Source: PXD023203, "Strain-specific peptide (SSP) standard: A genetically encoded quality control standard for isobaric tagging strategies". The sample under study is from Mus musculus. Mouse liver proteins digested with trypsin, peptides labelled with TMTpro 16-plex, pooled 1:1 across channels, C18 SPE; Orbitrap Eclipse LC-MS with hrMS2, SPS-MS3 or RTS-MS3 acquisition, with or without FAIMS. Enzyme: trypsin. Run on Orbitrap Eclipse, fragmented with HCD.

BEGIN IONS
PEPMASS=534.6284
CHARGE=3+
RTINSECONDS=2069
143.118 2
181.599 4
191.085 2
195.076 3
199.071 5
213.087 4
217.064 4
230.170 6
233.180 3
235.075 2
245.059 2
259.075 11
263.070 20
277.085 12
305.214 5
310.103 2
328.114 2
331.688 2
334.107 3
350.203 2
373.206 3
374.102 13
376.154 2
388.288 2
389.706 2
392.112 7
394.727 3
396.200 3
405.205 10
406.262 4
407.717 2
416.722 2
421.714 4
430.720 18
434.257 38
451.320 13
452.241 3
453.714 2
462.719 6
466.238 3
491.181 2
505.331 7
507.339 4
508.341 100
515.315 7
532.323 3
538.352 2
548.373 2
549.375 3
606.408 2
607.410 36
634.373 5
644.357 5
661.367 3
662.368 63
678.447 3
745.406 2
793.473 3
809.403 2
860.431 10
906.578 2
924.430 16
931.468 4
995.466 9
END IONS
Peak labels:
mz,ion
451.320,y1
508.341,y2
607.410,y3
678.447,y4
793.473,y5
434.257,b1
662.368,b3
809.403,b4
924.430,b5
995.466,b6
515.315,b2-H2O
644.357,b3-H2O
745.406,b4-CH4SO
860.431,b5-CH4SO
931.468,b6-CH4SO
406.262,a1
505.331,a2
634.373,a3
235.075,int(M[Oxidation]D-CO)
259.075,int(EM[Oxidation]-H2O)
263.070,int(M[Oxidation]D)
277.085,int(EM[Oxidation])
334.107,int(M[Oxidation]DA)
374.102,int(EM[Oxidation]D-H2O)
376.154,int(VEM[Oxidation])
392.112,int(EM[Oxidation]D)
491.181,int(VEM[Oxidation]D)
305.214,whole tag
Leading candidate: [TMTpro]-EVEM[Oxidation]DAVGK[TMTpro] [very strong, 99%]
Modified residues: a TMTpro tag on the N-terminus, oxidation on M4 and a TMTpro tag on K9; Formula: C56[13C]14H118N12[15N]4O23S; Precursor error: +0.4 ppm; Matched intensity: 76%; Cleavages seen: 7 of 8